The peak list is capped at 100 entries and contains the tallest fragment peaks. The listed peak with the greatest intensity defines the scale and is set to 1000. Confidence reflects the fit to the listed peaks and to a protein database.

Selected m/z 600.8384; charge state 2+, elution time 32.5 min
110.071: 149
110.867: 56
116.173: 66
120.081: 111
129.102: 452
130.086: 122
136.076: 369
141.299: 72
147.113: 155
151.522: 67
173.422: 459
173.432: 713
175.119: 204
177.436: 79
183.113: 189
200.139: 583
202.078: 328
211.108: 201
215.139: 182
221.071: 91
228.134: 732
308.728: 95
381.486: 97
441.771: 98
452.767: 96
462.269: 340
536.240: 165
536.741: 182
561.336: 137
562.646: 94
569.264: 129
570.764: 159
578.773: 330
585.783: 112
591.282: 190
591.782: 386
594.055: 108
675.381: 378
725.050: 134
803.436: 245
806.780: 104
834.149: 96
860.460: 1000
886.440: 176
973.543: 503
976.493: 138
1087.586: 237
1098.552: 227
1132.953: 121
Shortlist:
- LNLGQNVSSLR | 0.50
- INLGQNVSSLR | 0.50
Leucine and isoleucine cannot be told apart here.
Peak identities (top candidate): 860.460 y8+, 228.134 b2+, 200.139 a2+, 973.543 y9+, 675.381 y6+, 462.269 y4+, 803.436 y7+, 1087.586 y10+, 175.119 y1+, 211.108 b2-NH3+, 561.336 y5+

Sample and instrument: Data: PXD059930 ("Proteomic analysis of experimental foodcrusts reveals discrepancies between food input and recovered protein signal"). The protease here was trypsin. Which instrument and fragmentation? Orbitrap Fusion and HCD.